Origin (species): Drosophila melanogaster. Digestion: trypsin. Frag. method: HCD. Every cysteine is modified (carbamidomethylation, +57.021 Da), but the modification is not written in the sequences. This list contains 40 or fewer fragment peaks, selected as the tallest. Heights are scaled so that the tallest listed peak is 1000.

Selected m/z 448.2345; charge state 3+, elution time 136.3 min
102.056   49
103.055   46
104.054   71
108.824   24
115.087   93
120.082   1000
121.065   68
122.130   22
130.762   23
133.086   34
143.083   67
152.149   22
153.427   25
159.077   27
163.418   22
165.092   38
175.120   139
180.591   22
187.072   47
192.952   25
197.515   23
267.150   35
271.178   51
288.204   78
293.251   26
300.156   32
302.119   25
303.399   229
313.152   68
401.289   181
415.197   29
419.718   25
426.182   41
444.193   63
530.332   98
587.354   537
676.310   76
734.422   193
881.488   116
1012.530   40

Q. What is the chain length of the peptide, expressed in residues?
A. 12 residues long.

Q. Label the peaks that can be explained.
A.
- 175.120: y1
- 288.204: y2
- 401.289: y3
- 530.332: y4
- 587.354: y5
- 734.422: y6
- 881.488: y7
- 1012.530: y8
- 143.083: b2
- 271.178: y2-NH3
- 313.152: b4-H2O
- 444.193: b5-H2O
- 115.087: a2
- 159.077: internal AS
- 187.072: internal GE
- 300.156: internal GEL
- 102.056: Imm-E
- 104.054: Imm-M
- 120.082: Imm-F

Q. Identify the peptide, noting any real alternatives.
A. {"AASTMFFGELLR": "99%"}

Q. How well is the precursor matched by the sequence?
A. That is an error of +4.9 ppm, since the calculated m/z is 448.2323.